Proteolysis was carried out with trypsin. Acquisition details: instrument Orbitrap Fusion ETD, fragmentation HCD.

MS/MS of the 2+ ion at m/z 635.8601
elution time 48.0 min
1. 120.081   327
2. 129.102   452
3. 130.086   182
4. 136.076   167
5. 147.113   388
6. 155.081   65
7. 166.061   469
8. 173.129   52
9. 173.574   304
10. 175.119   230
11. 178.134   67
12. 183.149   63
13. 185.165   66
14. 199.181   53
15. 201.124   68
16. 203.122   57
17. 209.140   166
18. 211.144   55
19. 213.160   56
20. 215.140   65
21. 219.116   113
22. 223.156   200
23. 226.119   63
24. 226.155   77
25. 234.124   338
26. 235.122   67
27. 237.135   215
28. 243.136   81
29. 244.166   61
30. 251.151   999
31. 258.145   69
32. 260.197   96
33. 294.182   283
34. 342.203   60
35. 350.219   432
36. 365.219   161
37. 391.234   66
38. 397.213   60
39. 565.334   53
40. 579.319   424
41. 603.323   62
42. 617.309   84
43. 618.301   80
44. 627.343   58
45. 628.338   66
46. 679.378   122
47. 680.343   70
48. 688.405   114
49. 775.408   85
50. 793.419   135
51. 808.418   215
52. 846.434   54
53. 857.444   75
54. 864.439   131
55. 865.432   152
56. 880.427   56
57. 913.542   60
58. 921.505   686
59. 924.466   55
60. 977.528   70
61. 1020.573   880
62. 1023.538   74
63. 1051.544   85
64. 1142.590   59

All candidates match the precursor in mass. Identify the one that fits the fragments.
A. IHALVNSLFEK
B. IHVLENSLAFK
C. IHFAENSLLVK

B, namely IHVLENSLAFK. b and y ion matches: 4 for A, 13 for B and 4 for C.

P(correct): 99%
Ions assigned: 147.113 is y1, 294.182 is y2, 365.219 is y3, 565.334 is y5, 679.378 is y6, 808.418 is y7, 921.505 is y8, 1020.573 is y9, 579.319 is y10^2+, 251.151 is b2, 350.219 is b3, 793.419 is b7, 397.213 is b7^2+, 129.102 is y1-18, 130.086 is y1-17, 775.408 is b7-18, 223.156 is a2, 627.343 is parent-17^2+, 173.129 is int SL-28, 185.165 is int VL-28, 201.124 is int SL, 209.140 is int HV-28, 213.160 is int VL, 215.140 is int LE-28, 237.135 is int HV, 243.136 is int LE, 342.203 is int VLE, 120.081 is immonium F